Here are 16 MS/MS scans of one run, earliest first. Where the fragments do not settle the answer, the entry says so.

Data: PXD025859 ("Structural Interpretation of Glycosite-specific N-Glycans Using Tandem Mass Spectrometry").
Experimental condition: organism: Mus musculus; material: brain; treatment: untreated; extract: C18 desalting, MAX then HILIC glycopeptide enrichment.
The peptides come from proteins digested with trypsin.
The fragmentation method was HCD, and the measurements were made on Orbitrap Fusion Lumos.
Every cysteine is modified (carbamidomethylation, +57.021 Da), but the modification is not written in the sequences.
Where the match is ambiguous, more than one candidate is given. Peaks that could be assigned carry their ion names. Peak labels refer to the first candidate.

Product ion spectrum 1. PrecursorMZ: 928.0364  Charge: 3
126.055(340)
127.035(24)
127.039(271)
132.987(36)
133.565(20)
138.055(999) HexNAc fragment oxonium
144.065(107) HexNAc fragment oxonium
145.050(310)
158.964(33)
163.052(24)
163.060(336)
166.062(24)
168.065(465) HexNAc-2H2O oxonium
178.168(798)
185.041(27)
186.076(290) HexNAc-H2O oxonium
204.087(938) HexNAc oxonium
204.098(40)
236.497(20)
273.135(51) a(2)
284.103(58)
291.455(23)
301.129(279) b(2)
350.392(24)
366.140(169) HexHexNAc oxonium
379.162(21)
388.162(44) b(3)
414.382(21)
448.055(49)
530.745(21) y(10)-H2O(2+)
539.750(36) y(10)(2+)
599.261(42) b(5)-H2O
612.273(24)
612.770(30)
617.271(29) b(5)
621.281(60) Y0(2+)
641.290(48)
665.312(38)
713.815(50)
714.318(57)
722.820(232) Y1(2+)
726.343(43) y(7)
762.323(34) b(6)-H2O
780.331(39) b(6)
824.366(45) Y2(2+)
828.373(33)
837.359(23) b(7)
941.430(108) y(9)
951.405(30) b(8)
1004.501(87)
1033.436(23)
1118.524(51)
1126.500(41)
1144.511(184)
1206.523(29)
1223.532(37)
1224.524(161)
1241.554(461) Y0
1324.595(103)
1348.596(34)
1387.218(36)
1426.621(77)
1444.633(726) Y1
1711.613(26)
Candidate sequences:
* YHSQTYGN(+1540.53)GSK: 90%
Modifications: an N-glycan of composition HexNAc2Hex7 on N8
Intensity explained: 59%
Backbone bonds with an ion: 8 of 10

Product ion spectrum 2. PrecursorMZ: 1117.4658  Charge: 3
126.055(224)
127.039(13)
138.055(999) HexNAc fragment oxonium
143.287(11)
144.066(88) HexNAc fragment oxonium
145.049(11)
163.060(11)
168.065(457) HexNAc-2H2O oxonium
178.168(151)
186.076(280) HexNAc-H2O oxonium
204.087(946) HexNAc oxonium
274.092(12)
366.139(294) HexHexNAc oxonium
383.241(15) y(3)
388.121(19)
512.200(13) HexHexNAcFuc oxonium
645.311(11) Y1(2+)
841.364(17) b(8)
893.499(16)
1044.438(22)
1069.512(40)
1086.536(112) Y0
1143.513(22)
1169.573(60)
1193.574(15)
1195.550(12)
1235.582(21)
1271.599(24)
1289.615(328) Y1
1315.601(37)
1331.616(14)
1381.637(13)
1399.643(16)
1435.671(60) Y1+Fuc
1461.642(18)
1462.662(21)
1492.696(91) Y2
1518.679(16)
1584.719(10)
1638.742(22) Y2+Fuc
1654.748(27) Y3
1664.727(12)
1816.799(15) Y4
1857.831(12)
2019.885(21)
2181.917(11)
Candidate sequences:
* TLNCSGAHVK, glycosylated (about 2264 Da of glycan, composition uncertain): 90%

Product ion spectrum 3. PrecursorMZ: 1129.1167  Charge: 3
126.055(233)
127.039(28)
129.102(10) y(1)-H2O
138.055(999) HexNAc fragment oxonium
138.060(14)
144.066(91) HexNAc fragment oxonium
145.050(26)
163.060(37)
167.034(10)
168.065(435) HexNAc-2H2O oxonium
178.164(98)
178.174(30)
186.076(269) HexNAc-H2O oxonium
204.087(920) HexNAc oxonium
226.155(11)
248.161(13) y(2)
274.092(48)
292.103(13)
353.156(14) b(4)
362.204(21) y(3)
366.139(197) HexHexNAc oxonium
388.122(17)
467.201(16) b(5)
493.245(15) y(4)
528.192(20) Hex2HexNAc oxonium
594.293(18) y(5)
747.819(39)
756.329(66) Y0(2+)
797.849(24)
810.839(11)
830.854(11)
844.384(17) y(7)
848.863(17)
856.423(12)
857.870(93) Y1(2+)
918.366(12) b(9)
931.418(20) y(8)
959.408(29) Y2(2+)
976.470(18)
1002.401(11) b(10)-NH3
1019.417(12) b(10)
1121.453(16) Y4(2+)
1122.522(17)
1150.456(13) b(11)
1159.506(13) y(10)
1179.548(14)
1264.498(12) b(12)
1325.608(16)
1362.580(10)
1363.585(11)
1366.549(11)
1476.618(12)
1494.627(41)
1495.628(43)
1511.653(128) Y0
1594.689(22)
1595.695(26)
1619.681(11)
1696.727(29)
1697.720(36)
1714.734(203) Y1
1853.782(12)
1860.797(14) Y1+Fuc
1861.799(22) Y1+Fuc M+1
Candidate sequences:
* GGTHNNSSYTMNTK with an N-glycan of about 1874 Da, composition not settled: 90%

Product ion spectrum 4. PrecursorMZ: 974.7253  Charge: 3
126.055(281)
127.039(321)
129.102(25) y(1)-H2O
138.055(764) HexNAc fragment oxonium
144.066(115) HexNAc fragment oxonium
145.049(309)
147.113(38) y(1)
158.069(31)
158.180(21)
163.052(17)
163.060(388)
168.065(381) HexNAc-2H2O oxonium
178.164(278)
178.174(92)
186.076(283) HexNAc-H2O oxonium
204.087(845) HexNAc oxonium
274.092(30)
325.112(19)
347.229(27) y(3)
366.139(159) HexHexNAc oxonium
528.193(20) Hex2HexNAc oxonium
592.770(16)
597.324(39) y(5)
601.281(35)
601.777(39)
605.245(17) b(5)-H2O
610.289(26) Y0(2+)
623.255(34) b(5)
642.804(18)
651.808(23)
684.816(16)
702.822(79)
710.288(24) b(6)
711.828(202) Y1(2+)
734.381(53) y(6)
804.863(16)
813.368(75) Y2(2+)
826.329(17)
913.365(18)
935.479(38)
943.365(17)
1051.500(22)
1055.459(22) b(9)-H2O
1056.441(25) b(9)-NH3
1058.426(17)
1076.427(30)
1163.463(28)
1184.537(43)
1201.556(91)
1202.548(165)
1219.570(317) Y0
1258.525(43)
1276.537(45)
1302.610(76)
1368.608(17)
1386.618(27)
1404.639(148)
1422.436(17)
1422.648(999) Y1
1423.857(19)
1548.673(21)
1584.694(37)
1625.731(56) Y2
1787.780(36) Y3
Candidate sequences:
* ENQN(+1702.58)HSYSLK: 90%
Modifications: an N-glycan of composition HexNAc2Hex8 on N4
Intensity explained: 61%
Backbone bonds with an ion: 5 of 9

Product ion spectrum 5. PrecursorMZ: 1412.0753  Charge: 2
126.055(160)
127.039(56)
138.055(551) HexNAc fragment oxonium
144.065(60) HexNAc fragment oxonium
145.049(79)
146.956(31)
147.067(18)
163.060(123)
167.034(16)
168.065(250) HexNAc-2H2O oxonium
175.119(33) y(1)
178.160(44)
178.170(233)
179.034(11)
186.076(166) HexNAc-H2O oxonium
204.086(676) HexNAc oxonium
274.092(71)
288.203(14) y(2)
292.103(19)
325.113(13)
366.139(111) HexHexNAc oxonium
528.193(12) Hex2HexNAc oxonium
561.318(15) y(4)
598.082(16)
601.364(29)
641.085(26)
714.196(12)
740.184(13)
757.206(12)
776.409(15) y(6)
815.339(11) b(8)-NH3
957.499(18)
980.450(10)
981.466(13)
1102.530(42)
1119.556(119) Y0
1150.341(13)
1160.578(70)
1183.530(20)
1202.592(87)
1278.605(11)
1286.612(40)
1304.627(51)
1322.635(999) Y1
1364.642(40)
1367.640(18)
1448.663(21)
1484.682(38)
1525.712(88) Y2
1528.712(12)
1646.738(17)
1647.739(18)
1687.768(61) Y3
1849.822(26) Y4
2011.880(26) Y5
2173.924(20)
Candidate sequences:
* GATNNTCIIR with an N-glycan of about 1703 Da, composition not settled, taking the precursor as the M+1 isotope peak: 90%

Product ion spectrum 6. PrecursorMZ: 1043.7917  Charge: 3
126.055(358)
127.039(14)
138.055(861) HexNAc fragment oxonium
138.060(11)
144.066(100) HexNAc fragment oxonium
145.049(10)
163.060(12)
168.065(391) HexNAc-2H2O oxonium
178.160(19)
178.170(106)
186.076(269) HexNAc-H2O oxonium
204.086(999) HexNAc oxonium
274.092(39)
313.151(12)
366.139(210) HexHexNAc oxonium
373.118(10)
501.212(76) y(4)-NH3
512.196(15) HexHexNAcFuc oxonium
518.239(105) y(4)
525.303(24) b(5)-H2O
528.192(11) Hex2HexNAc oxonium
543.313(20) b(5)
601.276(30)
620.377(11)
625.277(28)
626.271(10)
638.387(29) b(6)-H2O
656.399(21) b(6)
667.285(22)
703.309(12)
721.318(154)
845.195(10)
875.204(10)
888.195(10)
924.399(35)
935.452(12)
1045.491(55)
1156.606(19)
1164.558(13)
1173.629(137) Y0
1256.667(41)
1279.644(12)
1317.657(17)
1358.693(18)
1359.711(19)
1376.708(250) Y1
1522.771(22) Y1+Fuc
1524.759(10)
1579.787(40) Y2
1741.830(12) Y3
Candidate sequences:
* LVTQTIPCNK with an N-glycan of about 1956 Da, composition not settled: 90%

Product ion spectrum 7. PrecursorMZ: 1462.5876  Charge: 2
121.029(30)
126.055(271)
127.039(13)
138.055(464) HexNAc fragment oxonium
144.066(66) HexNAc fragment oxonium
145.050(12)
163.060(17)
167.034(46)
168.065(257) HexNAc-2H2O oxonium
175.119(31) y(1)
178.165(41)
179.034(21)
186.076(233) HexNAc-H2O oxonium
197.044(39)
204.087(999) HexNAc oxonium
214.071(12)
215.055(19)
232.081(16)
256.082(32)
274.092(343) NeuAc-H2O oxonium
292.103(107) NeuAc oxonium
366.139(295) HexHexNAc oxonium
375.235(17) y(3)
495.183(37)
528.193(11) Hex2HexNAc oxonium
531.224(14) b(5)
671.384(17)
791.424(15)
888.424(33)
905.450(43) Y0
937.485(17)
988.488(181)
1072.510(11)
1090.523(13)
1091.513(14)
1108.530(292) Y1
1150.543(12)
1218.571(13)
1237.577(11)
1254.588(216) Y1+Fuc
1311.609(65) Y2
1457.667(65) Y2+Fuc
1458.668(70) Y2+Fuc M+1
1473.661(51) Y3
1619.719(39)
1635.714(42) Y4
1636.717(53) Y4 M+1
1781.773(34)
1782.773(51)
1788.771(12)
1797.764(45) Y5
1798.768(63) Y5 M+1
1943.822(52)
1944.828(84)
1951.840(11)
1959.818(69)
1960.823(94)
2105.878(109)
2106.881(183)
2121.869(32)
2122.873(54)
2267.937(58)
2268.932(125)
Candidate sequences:
* AMDN(+2018.71)VTVR: 90%
Modifications: an N-glycan of composition HexNAc3Hex6Fuc1NeuAc1 on N4
Intensity explained: 66%
Backbone bonds with an ion: 2 of 7

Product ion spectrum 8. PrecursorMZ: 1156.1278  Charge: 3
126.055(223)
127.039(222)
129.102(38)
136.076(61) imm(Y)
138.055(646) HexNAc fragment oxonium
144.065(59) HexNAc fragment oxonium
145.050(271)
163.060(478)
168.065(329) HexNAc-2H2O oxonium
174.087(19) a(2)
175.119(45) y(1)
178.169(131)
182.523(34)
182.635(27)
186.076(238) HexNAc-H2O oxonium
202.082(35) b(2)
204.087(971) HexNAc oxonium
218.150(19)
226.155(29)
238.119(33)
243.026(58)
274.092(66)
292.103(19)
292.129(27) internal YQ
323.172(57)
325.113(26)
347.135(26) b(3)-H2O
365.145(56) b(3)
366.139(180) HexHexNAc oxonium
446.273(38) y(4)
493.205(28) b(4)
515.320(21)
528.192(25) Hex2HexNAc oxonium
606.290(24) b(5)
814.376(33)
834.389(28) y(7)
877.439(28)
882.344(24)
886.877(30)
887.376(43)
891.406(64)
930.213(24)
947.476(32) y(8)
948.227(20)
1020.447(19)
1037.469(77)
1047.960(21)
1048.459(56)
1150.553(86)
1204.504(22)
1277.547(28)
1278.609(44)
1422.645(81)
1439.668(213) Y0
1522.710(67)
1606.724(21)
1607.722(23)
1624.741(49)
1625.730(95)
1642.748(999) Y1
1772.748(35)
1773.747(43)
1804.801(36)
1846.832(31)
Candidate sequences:
* NSYQLCNNGTLR with an N-glycan of about 2027 Da, composition not settled: 90%

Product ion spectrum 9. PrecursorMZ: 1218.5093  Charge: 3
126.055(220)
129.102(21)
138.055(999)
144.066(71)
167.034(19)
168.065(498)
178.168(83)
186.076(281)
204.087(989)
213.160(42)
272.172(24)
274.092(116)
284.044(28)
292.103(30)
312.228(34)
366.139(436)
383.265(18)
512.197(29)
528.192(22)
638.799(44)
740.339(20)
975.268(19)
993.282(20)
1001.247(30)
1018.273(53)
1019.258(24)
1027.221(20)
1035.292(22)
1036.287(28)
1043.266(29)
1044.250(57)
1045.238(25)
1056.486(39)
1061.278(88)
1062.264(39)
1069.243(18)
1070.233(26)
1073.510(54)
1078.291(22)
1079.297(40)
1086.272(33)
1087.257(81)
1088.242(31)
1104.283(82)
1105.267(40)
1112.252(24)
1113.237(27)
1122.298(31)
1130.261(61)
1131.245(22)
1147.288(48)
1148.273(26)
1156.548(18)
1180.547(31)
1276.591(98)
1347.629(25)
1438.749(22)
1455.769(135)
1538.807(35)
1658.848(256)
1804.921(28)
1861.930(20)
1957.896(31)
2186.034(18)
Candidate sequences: none found

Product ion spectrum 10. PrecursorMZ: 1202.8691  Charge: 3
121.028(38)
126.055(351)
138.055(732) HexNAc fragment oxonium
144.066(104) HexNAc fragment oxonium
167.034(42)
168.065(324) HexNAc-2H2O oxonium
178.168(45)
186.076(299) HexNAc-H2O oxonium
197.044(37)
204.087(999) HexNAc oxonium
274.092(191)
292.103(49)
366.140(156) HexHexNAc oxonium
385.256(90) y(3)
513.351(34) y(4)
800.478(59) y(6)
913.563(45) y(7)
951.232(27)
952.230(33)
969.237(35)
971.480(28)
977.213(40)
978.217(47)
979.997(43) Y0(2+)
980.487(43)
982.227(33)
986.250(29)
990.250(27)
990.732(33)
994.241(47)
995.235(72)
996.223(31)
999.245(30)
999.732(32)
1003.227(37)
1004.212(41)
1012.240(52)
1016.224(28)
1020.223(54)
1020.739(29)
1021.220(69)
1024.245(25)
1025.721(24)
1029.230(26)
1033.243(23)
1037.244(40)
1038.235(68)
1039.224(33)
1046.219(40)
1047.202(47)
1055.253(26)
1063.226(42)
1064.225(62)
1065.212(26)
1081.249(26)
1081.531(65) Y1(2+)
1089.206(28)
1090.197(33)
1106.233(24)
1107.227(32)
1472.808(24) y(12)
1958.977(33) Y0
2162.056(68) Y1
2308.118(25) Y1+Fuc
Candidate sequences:
* GEGNETNNMVITWKPLR plus an N-glycan near 1648 Da; its composition is open: 90%

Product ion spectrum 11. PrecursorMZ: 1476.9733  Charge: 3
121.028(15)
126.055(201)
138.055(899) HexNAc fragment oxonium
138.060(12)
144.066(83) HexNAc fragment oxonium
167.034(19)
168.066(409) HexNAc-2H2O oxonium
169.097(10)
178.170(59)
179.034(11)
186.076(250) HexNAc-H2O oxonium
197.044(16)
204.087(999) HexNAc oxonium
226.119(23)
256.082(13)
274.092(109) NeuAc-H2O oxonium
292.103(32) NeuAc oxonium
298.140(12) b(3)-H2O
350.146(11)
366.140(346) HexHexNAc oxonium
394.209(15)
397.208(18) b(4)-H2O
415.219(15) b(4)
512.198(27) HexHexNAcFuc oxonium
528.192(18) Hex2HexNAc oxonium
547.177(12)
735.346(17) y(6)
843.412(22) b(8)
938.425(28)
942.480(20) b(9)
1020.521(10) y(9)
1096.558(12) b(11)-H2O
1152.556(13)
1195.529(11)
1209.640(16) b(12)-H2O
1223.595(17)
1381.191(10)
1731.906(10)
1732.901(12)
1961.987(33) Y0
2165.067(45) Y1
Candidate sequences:
* DVTVIEGEVATISCQVN(+2465.89)K via the M+1 peak: 90%
Modifications: an N-glycan of composition HexNAc6Hex5Fuc1NeuAc1 on N17
Intensity explained: 87%
Backbone bonds with an ion: 4 of 17

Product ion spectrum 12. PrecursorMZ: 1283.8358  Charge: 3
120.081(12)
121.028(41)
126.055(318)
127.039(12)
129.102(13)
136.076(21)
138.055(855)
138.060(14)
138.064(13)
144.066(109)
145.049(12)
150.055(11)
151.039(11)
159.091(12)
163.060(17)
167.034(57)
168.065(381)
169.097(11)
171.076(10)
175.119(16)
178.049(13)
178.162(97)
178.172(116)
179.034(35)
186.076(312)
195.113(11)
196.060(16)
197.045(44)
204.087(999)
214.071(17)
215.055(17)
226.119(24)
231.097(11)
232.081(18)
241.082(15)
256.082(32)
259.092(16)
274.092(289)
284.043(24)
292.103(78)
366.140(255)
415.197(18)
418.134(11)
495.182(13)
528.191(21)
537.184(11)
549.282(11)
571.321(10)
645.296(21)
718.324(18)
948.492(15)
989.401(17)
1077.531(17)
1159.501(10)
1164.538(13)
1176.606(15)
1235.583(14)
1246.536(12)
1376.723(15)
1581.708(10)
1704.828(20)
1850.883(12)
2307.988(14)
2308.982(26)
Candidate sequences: unknown

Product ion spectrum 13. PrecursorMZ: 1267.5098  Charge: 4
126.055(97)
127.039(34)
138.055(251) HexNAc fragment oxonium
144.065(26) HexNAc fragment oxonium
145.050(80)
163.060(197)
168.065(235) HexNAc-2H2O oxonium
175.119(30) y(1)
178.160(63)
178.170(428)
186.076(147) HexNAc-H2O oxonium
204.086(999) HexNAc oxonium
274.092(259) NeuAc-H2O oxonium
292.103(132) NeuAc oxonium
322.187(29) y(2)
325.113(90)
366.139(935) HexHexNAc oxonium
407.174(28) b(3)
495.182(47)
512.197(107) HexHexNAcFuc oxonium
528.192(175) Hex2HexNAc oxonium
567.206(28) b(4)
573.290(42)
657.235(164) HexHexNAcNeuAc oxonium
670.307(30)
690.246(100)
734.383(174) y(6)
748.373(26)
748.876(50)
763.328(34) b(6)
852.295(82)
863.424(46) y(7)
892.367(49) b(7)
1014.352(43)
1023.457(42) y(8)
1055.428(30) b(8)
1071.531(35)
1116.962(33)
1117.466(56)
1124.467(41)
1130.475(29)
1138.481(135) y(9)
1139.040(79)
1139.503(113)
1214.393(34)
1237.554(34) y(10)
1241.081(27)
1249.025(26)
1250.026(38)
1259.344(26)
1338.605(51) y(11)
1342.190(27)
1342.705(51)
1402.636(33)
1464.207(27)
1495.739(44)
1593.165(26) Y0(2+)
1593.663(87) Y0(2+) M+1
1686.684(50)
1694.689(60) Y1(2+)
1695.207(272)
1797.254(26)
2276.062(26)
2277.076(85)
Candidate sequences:
* CFVCPVEYNNDTNSFTVDCEPSDLFR carrying about 1882 Da of N-glycan of unsettled composition: 90%

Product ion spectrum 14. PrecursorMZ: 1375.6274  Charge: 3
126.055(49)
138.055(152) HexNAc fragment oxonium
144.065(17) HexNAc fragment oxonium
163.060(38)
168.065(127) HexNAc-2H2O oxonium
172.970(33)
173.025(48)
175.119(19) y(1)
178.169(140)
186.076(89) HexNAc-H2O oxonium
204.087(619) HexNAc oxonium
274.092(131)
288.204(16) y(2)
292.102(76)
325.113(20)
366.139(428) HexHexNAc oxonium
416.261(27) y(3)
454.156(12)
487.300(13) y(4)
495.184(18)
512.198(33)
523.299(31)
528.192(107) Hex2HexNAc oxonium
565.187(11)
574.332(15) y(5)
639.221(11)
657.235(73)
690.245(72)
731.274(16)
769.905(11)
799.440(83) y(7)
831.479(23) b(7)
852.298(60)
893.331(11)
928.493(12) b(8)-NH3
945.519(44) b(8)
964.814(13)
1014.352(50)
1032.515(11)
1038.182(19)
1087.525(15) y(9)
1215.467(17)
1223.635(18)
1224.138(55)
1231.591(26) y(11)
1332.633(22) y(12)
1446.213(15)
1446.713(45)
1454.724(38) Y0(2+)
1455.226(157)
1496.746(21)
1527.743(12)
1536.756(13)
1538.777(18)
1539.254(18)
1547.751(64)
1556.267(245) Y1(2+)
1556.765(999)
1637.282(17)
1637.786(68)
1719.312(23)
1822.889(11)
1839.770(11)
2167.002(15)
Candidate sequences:
* VPFIFNINPATTNFTGSCQPQSAQLR carrying about 1216 Da of N-glycan of unsettled composition: 90%

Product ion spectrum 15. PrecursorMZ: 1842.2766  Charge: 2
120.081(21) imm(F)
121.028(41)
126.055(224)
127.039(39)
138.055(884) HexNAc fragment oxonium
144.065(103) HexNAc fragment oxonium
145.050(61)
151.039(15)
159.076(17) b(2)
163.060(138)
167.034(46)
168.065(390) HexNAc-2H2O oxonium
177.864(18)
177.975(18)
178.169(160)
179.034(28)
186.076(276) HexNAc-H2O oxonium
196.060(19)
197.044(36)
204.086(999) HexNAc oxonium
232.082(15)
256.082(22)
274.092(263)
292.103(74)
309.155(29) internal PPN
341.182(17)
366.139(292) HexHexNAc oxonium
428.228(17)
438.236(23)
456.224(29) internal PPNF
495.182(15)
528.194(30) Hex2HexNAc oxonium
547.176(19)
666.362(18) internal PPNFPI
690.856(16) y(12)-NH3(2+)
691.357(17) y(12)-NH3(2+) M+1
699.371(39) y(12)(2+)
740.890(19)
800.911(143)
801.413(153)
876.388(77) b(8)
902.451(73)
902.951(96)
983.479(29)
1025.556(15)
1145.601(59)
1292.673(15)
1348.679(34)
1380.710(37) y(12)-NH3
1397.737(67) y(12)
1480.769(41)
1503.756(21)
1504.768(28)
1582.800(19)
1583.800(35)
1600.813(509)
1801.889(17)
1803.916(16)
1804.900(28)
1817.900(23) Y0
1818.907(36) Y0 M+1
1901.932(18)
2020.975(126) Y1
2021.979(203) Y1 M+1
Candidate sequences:
* SAFDPPNFPICLLGNR with an N-glycan of about 1865 Da, composition not settled, taking the precursor as the M+1 isotope peak: 90%

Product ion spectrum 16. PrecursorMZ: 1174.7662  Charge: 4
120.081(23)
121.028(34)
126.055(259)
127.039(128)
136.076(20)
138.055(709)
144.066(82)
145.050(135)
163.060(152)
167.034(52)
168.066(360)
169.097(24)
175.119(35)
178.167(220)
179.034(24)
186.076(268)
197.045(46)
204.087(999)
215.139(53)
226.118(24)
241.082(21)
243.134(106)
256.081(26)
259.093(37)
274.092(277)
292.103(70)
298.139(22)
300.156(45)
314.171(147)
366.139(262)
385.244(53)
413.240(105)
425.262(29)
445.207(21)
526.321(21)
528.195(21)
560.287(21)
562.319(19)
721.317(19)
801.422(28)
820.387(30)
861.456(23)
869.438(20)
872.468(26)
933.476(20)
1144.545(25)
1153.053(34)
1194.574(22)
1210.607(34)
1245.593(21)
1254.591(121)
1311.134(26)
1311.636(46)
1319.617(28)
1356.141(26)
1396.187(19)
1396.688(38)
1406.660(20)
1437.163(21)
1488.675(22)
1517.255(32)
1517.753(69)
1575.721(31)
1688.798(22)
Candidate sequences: not identified